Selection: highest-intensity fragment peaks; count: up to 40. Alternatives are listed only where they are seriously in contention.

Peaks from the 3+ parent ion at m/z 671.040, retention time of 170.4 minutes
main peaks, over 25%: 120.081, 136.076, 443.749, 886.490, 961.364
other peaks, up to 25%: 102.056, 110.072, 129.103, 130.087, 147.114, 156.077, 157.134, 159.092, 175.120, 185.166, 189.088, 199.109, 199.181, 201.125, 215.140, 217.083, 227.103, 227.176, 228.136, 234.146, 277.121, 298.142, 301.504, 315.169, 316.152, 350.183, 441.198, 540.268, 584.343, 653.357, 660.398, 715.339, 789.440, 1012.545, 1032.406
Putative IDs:
1. LNSLGVVASNGLPEVDVLSK | 0.90
Molecular formula: C88H151N23O30
Theoretical neutral mass: 2010.0997 Da
Backbone bonds with an ion: 9 of 19
Organism: Gallus gallus
Residues whose order the peaks leave open: L1-N2, L4-V6, V7-G11, V15-L18
Interpreted peaks: 886.490 y8; 443.749 y8^2; 298.142 b3-NH3; 441.198 internal-PEVD; 147.114 y1; 215.140 y4-NH3^2; 201.125 internal-SL; 228.136 b2; 227.103 internal-PE; 1012.545 b11; 234.146 y2; 540.268 internal-PEVDV; 199.109 internal-PE-CO; 653.357 internal-PEVDVL; 129.103 y1-H2O; 789.440 y7; 584.343 b6; 102.056 imm E; 660.398 y6; 130.087 y1-NH3; 315.169 b3

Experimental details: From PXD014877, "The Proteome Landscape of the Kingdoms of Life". Experimental condition: organism: Gallus gallus; fraction: high-pH fraction 7. Proteolysis was carried out with trypsin. Acquisition details: instrument Q Exactive, fragmentation HCD.